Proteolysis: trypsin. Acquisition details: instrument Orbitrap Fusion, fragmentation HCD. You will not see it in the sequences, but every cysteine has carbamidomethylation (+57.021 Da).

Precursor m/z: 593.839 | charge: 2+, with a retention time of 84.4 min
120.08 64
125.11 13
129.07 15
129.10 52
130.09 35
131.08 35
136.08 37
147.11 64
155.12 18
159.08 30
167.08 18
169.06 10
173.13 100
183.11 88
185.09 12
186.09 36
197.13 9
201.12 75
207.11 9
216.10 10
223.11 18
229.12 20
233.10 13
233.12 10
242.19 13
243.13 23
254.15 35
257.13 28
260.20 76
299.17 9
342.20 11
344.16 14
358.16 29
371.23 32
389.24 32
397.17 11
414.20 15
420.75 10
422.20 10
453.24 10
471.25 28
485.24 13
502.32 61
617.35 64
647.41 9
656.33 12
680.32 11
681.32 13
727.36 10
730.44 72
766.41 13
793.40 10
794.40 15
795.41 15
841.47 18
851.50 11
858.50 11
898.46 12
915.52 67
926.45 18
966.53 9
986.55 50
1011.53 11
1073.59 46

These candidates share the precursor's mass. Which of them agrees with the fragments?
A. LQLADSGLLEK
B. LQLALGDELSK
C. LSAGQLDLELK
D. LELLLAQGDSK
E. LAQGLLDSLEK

It's C: LSAGQLDLELK. Number of matched b and y ions: 4 for A, 2 for B, 11 for C, 3 for D and 3 for E.

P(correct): 99%
Peak assignments: 129.07 [internal-AG] | 129.10 [y(1)-H2O] | 130.09 [y(1)-NH3] | 131.08 [internal-SA-CO] | 147.11 [y(1)] | 159.08 [internal-SA] | 173.13 [a(2)] | 183.11 [b(2)-H2O] | 186.09 [internal-GQ] | 201.12 [b(2)] | 216.10 [internal-SAG] | 229.12 [internal-LD] | 242.19 [y(2)-H2O] | 243.13 [internal-LE] | 254.15 [b(3)-H2O] | 257.13 [internal-AGQ] | 260.20 [y(2)] | 299.17 [internal-GQL] | 342.20 [internal-LDL] | 344.16 [internal-SAGQ] | 358.16 [internal-DLE] | 371.23 [y(3)-H2O] | 389.24 [y(3)] | 414.20 [internal-GQLD] | 420.75 [y(7)-H2O²⁺] | 471.25 [internal-LDLE] | 502.32 [y(4)] | 617.35 [y(5)] | 730.44 [y(6)] | 841.47 [y(7)-NH3] | 858.50 [y(7)] | 915.52 [y(8)] | 986.55 [y(9)] | 1073.59 [y(10)]